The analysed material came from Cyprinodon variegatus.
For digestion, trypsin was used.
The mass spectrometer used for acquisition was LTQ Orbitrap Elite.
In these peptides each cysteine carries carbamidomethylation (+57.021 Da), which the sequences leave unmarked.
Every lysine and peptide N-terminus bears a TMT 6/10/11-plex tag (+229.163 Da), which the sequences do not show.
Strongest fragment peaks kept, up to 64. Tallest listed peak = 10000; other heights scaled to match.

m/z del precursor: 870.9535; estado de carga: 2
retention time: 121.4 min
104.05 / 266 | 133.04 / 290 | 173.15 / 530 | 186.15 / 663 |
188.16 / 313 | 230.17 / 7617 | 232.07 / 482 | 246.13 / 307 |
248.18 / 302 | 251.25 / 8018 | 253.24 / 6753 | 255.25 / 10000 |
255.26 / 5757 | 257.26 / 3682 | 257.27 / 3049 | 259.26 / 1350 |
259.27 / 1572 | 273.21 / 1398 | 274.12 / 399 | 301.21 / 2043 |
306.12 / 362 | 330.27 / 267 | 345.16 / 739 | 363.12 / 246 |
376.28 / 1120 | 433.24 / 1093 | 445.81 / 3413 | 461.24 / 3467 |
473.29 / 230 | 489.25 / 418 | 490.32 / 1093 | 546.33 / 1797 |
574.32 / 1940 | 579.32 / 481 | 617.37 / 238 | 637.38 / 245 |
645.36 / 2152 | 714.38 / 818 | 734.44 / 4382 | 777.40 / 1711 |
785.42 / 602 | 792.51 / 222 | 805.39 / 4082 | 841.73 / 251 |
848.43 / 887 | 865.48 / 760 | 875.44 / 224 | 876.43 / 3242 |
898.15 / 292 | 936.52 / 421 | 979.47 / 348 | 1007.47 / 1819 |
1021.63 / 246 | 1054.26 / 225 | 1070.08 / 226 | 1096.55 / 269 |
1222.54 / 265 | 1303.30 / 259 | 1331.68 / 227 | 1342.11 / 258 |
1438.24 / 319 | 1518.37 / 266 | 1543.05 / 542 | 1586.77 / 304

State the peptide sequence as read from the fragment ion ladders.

For the precursor at m/z 870.9535 in charge state 2+, the neutral mass is 1739.892 Da.

The y series is read from the C-terminus and starts from water plus a proton (19.018):
y1 376.28: +357.26 = K(+229.16)
y2 490.32: +114.04 = N
y3 637.38: +147.06 = F
y4 734.44: +97.06 = P
y5 865.48: +131.04 = M
y6 936.52: +71.04 = A
y7 1096.55: +160.03 = C(+57.02)
Going from the last y ion to the whole peptide (MH+): 644.35 = an unread stretch

b ions, from the N-terminus, starting at a proton (1.007):
b1 301.21: +300.20 = A with the terminal +229.16
b2 461.24: +160.03 = C(+57.02)
b3 574.32: +113.08 = L/I
b4 645.36: +71.04 = A
b5 805.39: +160.03 = C(+57.02)
b6 876.43: +71.04 = A
b7 1007.47: +131.04 = M

Matched peptide: ACLACAMPFNK. Calculated mass: 1739.893 Da. The ladders do not distinguish L from I.

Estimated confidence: 99%
Peak labels: 104.05 = Imm-M, 133.04 = Imm-C(cam), 230.17 = tag ion, 273.21 = a1, 301.21 = b1, 345.16 = int CLA, 363.12 = int CAM, 376.28 = y1, 433.24 = y5 2+, 461.24 = b2, 473.29 = y2-NH3, 490.32 = y2, 546.33 = a3, 574.32 = b3, 617.37 = a4, 637.38 = y3, 645.36 = b4, 734.44 = y4, 777.40 = a5, 805.39 = b5, 848.43 = a6, 865.48 = y5, 876.43 = b6, 936.52 = y6, 979.47 = a7, 1007.47 = b7, 1096.55 = y7